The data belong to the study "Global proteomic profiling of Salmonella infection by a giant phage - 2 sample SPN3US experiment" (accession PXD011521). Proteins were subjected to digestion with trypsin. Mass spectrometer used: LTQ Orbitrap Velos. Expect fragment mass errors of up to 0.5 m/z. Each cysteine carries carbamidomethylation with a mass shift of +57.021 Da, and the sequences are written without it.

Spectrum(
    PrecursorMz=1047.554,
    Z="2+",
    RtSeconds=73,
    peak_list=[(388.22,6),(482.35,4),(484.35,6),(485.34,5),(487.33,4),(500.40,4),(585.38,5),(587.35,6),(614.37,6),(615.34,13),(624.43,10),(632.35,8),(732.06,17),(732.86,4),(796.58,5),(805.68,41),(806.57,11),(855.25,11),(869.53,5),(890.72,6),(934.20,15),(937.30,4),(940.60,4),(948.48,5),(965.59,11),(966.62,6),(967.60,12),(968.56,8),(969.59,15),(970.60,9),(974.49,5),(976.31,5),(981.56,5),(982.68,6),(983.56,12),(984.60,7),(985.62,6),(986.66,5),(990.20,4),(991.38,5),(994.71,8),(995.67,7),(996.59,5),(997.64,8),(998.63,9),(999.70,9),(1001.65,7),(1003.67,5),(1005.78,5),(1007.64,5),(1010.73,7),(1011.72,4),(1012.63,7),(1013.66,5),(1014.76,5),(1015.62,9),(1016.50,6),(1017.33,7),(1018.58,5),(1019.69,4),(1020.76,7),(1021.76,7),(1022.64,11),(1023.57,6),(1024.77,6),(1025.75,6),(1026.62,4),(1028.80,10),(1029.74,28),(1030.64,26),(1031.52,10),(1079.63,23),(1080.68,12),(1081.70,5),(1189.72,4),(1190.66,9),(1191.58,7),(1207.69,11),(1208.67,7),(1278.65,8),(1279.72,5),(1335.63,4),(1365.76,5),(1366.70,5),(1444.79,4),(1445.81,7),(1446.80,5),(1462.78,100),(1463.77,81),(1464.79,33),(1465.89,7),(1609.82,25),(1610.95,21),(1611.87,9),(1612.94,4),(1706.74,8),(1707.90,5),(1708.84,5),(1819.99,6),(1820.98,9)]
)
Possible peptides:
1. LNSAVFPSAQGGPLMHVIAGK - 99%
Modified residues: none | Share of listed intensity explained: 54% | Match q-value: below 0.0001 | Precursor neutral mass: 2093.093 Da | Order not shown by the fragments: L1-N2, S3-A4, P13-M15, A19-K21
Peaks accounted for:
m/z 388.22: y4
m/z 487.33: y5
m/z 624.43: y6
m/z 965.59: y9
m/z 1022.64: y10
m/z 1079.63: y11
m/z 1207.69: y12
m/z 1278.65: y13
m/z 1365.76: y14
m/z 1462.78: y15
m/z 732.06: y15++
m/z 1609.82: y16
m/z 805.68: y16++
m/z 855.25: y17++
m/z 934.20: y19++
m/z 485.34: b5
m/z 632.35: b6
m/z 1015.62: b10
m/z 1706.74: b17
m/z 1819.99: b18
m/z 948.48: y9-NH3
m/z 1189.72: y12-H2O
m/z 1190.66: y12-NH3
m/z 1444.79: y15-H2O
m/z 1445.81: y15-NH3
m/z 614.37: b6-H2O
m/z 615.34: b6-NH3
m/z 869.53: b9-H2O
m/z 966.62: y9 13C
m/z 1016.50: b10 13C
m/z 1023.57: y10 13C
m/z 1080.68: y11 13C
m/z 1191.58: y12-NH3 13C
m/z 1279.72: y13 13C
m/z 1366.70: y14 13C
m/z 1446.80: y15-NH3 13C
m/z 1463.77: y15 13C
m/z 1610.95: y16 13C
m/z 1707.90: b17 13C